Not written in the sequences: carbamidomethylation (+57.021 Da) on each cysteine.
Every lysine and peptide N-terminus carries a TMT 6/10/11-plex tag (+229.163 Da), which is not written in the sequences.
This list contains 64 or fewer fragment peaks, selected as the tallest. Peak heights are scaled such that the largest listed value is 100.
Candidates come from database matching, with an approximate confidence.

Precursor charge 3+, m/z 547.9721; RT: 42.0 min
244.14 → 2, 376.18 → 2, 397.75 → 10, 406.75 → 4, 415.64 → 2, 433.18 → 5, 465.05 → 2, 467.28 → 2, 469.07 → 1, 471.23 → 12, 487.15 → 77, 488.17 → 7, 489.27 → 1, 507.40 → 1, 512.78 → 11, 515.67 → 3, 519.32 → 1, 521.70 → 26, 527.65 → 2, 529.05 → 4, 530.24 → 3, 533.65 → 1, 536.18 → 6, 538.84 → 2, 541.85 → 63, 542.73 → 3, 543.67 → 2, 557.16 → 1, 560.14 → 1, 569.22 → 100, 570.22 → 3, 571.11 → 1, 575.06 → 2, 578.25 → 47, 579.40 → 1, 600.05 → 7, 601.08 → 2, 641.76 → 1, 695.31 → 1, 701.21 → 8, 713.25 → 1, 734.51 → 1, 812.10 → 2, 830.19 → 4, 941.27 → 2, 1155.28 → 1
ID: TPTPSVETLPQSR (very high, 99%)
Modified residues: only the fixed ones
Mass error: +0.5 ppm
Explained intensity: 86%
Taxon: Mus musculus
Neutral mass: 1640.894 Da
Fragment assignments:
b6-H2O^2+ 397.75
y8^2+ 465.05
b7^2+ 471.23
y4 487.15
y4 M+1 488.17
b8-H2O^2+ 512.78
b8^2+ 521.70
b3 529.05
precursor-H2O^3+ 541.85
b9-H2O^2+ 569.22
b9^2+ 578.25
y5 600.05
y5 M+1 601.08
y6 701.21
y7 830.19
b7 941.27

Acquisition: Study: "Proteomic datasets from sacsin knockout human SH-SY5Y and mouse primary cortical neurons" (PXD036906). organism=Mus musculus. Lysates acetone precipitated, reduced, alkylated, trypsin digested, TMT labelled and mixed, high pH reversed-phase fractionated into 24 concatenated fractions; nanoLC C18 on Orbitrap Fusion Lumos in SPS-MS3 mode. Proteins were digested with trypsin. For these spectra the fragmentation method was CID. Fragment tolerance: 0.5 m/z.